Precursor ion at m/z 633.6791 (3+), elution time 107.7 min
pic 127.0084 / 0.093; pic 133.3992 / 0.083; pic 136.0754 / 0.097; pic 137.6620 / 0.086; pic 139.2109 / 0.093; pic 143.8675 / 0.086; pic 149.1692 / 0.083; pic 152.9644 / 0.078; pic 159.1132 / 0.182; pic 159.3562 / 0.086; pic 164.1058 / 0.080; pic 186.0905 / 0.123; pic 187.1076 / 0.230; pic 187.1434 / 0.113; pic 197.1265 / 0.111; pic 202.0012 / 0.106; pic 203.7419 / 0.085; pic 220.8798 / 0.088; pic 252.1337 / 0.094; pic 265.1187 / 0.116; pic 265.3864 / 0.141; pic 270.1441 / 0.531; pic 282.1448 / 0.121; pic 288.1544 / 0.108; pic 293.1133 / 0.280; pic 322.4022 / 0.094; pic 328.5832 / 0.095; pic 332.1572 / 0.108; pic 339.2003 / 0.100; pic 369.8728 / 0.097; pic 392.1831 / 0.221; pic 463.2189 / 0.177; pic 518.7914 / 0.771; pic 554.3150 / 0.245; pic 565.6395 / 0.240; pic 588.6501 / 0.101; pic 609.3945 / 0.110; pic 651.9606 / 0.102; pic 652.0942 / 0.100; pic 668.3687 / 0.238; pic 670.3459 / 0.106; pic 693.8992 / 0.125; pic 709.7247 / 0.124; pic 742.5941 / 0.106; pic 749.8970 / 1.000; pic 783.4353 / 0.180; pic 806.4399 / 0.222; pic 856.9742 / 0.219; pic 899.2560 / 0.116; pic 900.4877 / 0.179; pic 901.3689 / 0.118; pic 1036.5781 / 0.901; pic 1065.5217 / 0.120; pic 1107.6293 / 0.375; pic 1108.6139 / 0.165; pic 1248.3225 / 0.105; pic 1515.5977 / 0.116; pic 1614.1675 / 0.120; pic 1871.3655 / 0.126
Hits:
1) VSTIYEVAPGVLTKHGK(succ) [0.75]
2) VSTIYEVAPGVLTK(succ)HGK [0.15]
Positional isomers that this scan does not fully resolve.
Protein match: Citrate synthase, mitochondrial (CIT1, P00890)
Location: 388-404
Organism: Saccharomyces cerevisiae
Neutral mass: 1898.015 Da
Fragment assignments for the leading candidate: 670.3459 = y5, 783.4353 = y6, 1036.5781 = y9, 518.7914 = y9^2, 1107.6293 = y10, 554.3150 = y10^2, 668.3687 = y12^2, 749.8970 = y13^2, 806.4399 = y14^2, 856.9742 = y15^2, 900.4877 = y16^2, 187.1076 = b2, 288.1544 = b3, 270.1441 = b3-18, 159.1132 = a2, 265.1187 = int. YE-28, 293.1133 = int. YE, 392.1831 = int. YEV, 463.2189 = int. YEVA, 136.0754 = imm(Y)

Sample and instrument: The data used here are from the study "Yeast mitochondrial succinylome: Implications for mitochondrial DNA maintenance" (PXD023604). Species sampled: Saccharomyces cerevisiae. Experimental condition: material: mitochondria (mitoplasts); genotype: wild type; extract: anti-succinyllysine enrichment. Proteolysis: trypsin. Acquired on LTQ Orbitrap Elite with HCD.